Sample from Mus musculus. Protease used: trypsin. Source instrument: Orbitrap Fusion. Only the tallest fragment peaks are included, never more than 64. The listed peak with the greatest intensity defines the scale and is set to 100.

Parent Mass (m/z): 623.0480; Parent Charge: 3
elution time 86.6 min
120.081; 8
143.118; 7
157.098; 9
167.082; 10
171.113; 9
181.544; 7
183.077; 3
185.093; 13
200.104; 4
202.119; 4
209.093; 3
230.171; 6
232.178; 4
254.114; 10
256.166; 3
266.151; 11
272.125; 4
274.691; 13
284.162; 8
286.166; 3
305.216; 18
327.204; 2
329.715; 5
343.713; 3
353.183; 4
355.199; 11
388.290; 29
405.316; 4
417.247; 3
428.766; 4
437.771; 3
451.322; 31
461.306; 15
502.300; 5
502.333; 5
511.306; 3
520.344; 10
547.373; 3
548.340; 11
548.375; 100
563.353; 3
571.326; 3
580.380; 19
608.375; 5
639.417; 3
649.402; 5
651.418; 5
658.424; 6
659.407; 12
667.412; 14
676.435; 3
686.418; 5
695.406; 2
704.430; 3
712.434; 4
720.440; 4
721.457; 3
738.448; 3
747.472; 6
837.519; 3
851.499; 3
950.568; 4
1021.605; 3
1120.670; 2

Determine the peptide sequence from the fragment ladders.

Precursor m/z = 623.0480, charge = 3+, neutral mass = 1866.122 Da.

y ladder from the C-terminus, baseline water + proton = 19.018:
y1 451.322: +432.304 = K(+304.21)
y2 548.375: +97.053 = P
y3 676.435: +128.060 = Q
y4 747.472: +71.037 = A
How far from the last y ion to MH+? 1119.66 = a gap, left open

Take a proton (1.007) as the start and read the b series from the N-terminus:
b2 580.380: +579.373 = maybe F + K(+304.21); order not shown
b3 667.412: +87.032 = S
b5 851.499: +184.087 = maybe P + S; order not shown
b6 950.568: +99.069 = V
b7 1021.605: +71.037 = A
b8 1120.670: +99.065 = V

The steps fix [gap 579.373]S[gap 184.087]VAVAQPK[TMTpro], where a mass stands for residues that they leave open.

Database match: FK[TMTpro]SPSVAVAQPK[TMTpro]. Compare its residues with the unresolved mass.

FK[TMTpro] weighs 579.371, for the gap of 579.373.
PS weighs 184.085, for the gap of 184.087.
Its calculated mass is 1866.122 Da, and the precursor gives 1866.122.

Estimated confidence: very strong, 99%
Peak annotations: 120.081 is Imm-F, 143.118 is internal VA-CO, 157.098 is internal SP-CO, 167.082 is internal SP-H2O, 171.113 is internal VA, 185.093 is internal SP, 200.104 is internal AQ, 254.114 is internal SPS-H2O, 266.151 is internal PSV-H2O, 272.125 is internal SPS, 274.691 is y_2^2, 284.162 is internal PSV, 305.216 is whole tag, 355.199 is internal PSVA, 417.247 is b_5-H2O^2, 451.322 is y_1, 502.300 is b_7-H2O^2, 502.333 is internal K[TMTpro]S-H2O, 511.306 is b_7^2, 520.344 is internal K[TMTpro]S, 548.375 is y_2, 563.353 is b_2-NH3, 580.380 is b_2, 639.417 is a_3, 649.402 is b_3-H2O, 658.424 is y_3-H2O, 659.407 is y_3-NH3, 667.412 is b_3, 676.435 is y_3, 704.430 is internal K[TMTpro]SPS, 747.472 is y_4, 851.499 is b_5, 950.568 is b_6, 1021.605 is b_7, 1120.670 is b_8